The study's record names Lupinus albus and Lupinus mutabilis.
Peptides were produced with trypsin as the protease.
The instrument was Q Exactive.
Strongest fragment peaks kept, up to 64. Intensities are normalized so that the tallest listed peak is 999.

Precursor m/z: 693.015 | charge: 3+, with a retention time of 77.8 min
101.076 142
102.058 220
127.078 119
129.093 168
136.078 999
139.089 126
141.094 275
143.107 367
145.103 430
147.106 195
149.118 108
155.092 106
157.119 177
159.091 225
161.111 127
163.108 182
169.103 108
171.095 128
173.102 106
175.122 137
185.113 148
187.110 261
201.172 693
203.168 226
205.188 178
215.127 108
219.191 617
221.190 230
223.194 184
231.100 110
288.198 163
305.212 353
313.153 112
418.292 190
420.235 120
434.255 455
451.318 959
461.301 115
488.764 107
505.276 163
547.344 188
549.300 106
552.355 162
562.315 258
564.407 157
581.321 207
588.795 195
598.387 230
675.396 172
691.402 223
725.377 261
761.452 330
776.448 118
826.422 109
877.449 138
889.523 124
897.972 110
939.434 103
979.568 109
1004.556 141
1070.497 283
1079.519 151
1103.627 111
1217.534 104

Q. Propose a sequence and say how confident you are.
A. (+304.21)-EAGYTEDM(+15.99)VYK(+304.21)F
Confidence: 0.99

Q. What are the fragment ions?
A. 598.387 = y2 | 761.452 = y3 | 434.255 = b1 | 562.315 = b3 | 725.377 = b4 | 826.422 = b5 | 1070.497 = b7 | 1217.534 = b8 | 136.078 = immonium Y | 305.212 = intact tag

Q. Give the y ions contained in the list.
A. y2 and y3.

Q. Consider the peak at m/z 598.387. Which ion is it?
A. m/z 598.387: y2, the last 2 residues (KF), charge 1+.